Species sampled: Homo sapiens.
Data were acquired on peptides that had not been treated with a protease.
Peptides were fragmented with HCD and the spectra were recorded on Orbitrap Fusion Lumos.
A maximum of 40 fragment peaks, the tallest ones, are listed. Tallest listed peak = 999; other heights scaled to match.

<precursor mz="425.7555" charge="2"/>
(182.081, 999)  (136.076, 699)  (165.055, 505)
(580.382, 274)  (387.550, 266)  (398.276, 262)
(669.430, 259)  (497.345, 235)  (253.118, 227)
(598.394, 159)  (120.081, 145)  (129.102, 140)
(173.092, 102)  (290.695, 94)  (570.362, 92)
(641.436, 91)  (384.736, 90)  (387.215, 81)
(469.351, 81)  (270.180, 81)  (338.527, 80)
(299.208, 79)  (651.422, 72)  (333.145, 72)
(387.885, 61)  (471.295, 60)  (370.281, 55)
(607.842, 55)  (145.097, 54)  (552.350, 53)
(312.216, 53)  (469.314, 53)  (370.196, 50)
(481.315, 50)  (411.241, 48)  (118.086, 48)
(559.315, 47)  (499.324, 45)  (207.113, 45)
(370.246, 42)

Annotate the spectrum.
182.081: y1 +Y
253.118: y2 +A
299.208: b3 +KGI
398.276: b4 +V
497.345: b5 +V
598.394: b6 +T
669.430: b7 +A
580.382: b6-H2O
290.695: b6-H2O(2+)
651.422: b7-H2O
370.281: a4
469.351: a5
641.436: a7
145.097: internal TA-CO
173.092: internal TA
270.180: internal GIV
136.076: imm(Y)

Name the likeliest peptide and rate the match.
1. KGIVVTAY: confident, 98%